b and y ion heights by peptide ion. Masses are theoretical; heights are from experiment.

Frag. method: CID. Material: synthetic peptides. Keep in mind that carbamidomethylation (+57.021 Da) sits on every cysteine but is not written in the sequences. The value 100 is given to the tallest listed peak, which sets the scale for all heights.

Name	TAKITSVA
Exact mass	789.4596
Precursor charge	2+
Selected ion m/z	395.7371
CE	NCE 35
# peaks
173.09 22.0 "b(2)"
189.12 9.0 "y(2)"
258.16 1.0 "b(5)(2+)"
276.16 8.0 "y(3)"
301.19 5.0 "b(3)"
345.21 2.0 "y(7)(2+)"
351.21 100.0 "b(7)(2+)"
377.20 27.0 "y(4)"
414.27 6.0 "b(4)"
490.29 14.0 "y(5)"
515.32 19.0 "b(5)"
602.35 35.0 "b(6)"
618.38 66.0 "y(6)"
689.42 3.0 "y(7)"
701.42 72.0 "b(7)"

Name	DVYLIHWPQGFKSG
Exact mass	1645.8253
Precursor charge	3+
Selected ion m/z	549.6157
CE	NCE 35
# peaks
215.10 10.0 "b(2)"
360.69 5.0 "y(7)(2+)"
378.17 8.0 "b(3)"
453.73 5.0 "y(8)(2+)"
464.24 2.0 "b(7)(2+)"
491.25 10.0 "b(4)"
495.26 4.0 "y(5)"
512.77 6.0 "b(8)(2+)"
522.26 23.0 "y(9)(2+)"
576.80 3.0 "b(9)(2+)"
578.80 25.0 "y(10)(2+)"
604.33 3.0 "b(5)"
605.31 5.0 "b(10)(2+)"
623.31 1.0 "y(6)"
635.34 23.0 "y(11)(2+)"
716.87 100.0 "y(12)(2+)"
720.37 1.0 "y(7)"
741.39 2.0 "b(6)"
742.89 1.0 "b(12)(2+)"

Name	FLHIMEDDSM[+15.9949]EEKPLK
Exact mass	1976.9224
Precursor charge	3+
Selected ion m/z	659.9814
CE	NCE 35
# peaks
261.16 4.0 "b(2)"
357.25 14.0 "y(3)"
372.22 2.0 "y(6)(2+)"
398.22 32.0 "b(3)"
445.74 6.0 "y(7)(2+)"
485.34 12.0 "y(4)"
489.25 26.0 "y(8)(2+)"
501.22 2.0 "b(8)(2+)"
511.30 16.0 "b(4)"
546.77 16.0 "y(9)(2+)"
604.28 8.0 "y(10)(2+)"
614.39 12.0 "y(5)"
618.26 10.0 "b(10)(2+)"
642.34 26.0 "b(5)"
668.80 4.0 "y(11)(2+)"
734.32 74.0 "y(12)(2+)"
743.43 14.0 "y(6)"
747.30 6.0 "b(12)(2+)"
771.39 6.0 "b(6)"
790.86 94.0 "y(13)(2+)"
811.35 4.0 "b(13)(2+)"
859.39 100.0 "y(14)(2+)"
886.41 8.0 "b(7)"
890.47 8.0 "y(7)"
916.42 20.0 "b(15)(2+)"
977.50 4.0 "y(8)"
1001.44 14.0 "b(8)"
1088.47 2.0 "b(9)"
1092.52 6.0 "y(9)"
1493.59 2.0 "b(12)"

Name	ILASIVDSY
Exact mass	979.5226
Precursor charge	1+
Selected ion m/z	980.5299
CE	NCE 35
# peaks
298.21 3.0 "b(3)"
384.14 3.0 "y(3)"
385.24 14.0 "b(4)"
483.21 8.0 "y(4)"
498.33 39.0 "b(5)"
596.29 11.0 "y(5)"
597.40 50.0 "b(6)"
683.32 13.0 "y(6)"
712.42 70.0 "b(7)"
754.36 26.0 "y(7)"
799.46 100.0 "b(8)"
867.45 8.0 "y(8)"

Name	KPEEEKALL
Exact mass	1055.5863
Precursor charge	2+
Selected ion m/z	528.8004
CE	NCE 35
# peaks
226.15 12.0 "b(2)"
245.19 7.0 "y(2)"
355.20 3.0 "b(3)"
371.19 2.0 "b(6)(2+)"
406.71 5.0 "b(7)(2+)"
416.23 1.0 "y(7)(2+)"
444.32 3.0 "y(4)"
463.25 100.0 "b(8)(2+)"
464.75 27.0 "y(8)(2+)"
484.24 6.0 "b(4)"
573.36 3.0 "y(5)"
613.28 10.0 "b(5)"
702.40 6.0 "y(6)"
741.38 19.0 "b(6)"
812.41 12.0 "b(7)"
831.45 11.0 "y(7)"
925.50 3.0 "b(8)"
928.50 18.0 "y(8)"

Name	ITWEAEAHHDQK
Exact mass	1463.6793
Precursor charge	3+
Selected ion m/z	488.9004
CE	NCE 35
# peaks
215.14 7.0 "b(2)"
275.17 4.0 "y(2)"
368.18 2.0 "y(6)(2+)"
468.22 4.0 "y(8)(2+)"
532.74 4.0 "y(9)(2+)"
595.76 11.0 "b(10)(2+)"
625.78 100.0 "y(10)(2+)"
676.30 32.0 "y(11)(2+)"

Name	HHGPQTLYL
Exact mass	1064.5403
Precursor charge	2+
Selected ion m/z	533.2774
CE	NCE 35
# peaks
275.13 3.0 "b(2)"
295.17 21.0 "y(2)"
329.66 2.0 "b(6)(2+)"
386.20 23.0 "b(7)(2+)"
408.25 1.0 "y(3)"
464.75 2.0 "y(8)(2+)"
467.73 100.0 "b(8)(2+)"
509.30 3.0 "y(4)"
557.26 2.0 "b(5)"
658.31 3.0 "b(6)"
771.39 32.0 "b(7)"
791.43 2.0 "y(7)"
934.45 3.0 "b(8)"

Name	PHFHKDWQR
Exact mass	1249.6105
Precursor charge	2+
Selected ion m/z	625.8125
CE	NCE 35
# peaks
235.12 52.2 "b(2)"
303.18 4.3 "y(2)"
382.19 10.9 "b(3)"
489.26 80.4 "y(3)"
508.76 19.6 "y(7)(2+)"
519.25 23.9 "b(4)"
538.76 4.3 "b(8)(2+)"
577.29 65.2 "y(8)(2+)"
604.28 45.7 "y(4)"
647.34 17.4 "b(5)"
732.38 34.8 "y(5)"
762.37 32.6 "b(6)"
869.44 65.2 "y(6)"
948.45 4.3 "b(7)"
1016.51 100.0 "y(7)"
1076.51 8.7 "b(8)"

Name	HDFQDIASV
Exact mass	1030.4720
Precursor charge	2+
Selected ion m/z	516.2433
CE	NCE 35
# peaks
205.12 25.0 "y(2)"
276.16 13.0 "y(3)"
378.67 5.0 "b(6)(2+)"
389.24 2.0 "y(4)"
414.19 27.0 "b(7)(2+)"
457.70 100.0 "b(8)(2+)"
504.27 3.0 "y(5)"
528.22 3.0 "b(4)"
643.25 5.0 "b(5)"
756.33 39.0 "b(6)"
827.37 63.0 "b(7)"
914.40 18.0 "b(8)"